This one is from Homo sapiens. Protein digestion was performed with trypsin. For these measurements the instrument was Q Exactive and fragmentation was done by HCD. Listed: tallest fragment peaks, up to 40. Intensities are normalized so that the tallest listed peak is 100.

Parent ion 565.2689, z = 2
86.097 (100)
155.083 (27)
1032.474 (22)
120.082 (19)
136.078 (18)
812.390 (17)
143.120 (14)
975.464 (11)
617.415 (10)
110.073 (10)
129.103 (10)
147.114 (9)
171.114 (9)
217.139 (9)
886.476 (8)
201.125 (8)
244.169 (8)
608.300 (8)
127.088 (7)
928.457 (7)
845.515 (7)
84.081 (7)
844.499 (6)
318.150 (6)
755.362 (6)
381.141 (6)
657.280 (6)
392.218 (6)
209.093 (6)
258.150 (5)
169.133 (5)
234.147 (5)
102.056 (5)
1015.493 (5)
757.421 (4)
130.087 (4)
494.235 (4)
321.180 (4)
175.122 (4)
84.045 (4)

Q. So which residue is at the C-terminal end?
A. K, lysine.

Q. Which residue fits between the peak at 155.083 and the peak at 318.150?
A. The step is 163.067; tyrosine (Y) has residue mass 163.063 and matches it.

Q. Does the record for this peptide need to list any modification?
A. None.

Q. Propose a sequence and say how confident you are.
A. PGYGFSEASSK
Match confidence: 99%
Alternatives: none in contention

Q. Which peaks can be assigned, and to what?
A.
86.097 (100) [?]
155.083 (27) [b2]
1032.474 (22) [y10]
120.082 (19) [imm. F]
136.078 (18) [imm. Y]
812.390 (17) [y8]
143.120 (14) [?]
975.464 (11) [y9]
617.415 (10) [?]
110.073 (10) [?]
129.103 (10) [y1-H2O]
147.114 (9) [y1]
171.114 (9) [?]
217.139 (9) [?]
886.476 (8) [?]
201.125 (8) [?]
244.169 (8) [?]
608.300 (8) [y6]
127.088 (7) [a2]
928.457 (7) [?]
845.515 (7) [?]
84.081 (7) [imm. K-NH3]
844.499 (6) [?]
318.150 (6) [b3]
755.362 (6) [y7]
381.141 (6) [?]
657.280 (6) [?]
392.218 (6) [y4]
209.093 (6) [?]
258.150 (5) [?]
169.133 (5) [?]
234.147 (5) [y2]
102.056 (5) [imm. E]
1015.493 (5) [?]
757.421 (4) [?]
130.087 (4) [y1-NH3]
494.235 (4) [?]
321.180 (4) [y3]
175.122 (4) [?]
84.045 (4) [imm. E-H2O]

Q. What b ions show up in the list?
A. b2 and b3.

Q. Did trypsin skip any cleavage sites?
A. Count: 0.